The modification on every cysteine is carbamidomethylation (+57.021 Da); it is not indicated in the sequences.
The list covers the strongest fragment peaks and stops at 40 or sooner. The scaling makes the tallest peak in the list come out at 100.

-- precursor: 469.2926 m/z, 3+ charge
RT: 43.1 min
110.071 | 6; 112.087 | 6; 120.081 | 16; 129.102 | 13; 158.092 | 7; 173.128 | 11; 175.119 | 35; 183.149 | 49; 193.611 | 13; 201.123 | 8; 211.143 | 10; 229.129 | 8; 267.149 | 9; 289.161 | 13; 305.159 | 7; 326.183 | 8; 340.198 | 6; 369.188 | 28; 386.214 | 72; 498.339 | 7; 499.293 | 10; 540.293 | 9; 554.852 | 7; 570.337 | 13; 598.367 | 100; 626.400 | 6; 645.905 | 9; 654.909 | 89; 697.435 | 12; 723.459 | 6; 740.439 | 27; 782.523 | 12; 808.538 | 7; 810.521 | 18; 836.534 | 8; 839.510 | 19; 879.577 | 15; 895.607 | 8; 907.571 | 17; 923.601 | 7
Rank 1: PLSLRVGLALPGGR - high, 99%
PTMs: none
Calculated monoisotopic mass: 1404.8565 Da
Intensity explained: 77%
Bond coverage: 10 of 13
Precursor neutral mass: 1404.856 Da
Residues the ladder does not order: L4-R5, G7-L8
What each peak is: 112.087 Imm-R-NH3; 158.092 y1-NH3; 173.128 int(LS-CO); 175.119 y1; 183.149 a2; 193.611 y4++; 201.123 int(LS); 211.143 b2; 289.161 y3; 369.188 y4-NH3; 386.214 y4; 554.852 y11++; 570.337 y6; 598.367 y12++; 645.905 y13-H2O++; 654.909 y13++; 740.439 y8; 808.538 a8; 836.534 b8; 839.510 y9; 879.577 a9; 907.571 b9

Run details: Fragmentation used: HCD. Origin: chemical peptide synthesis.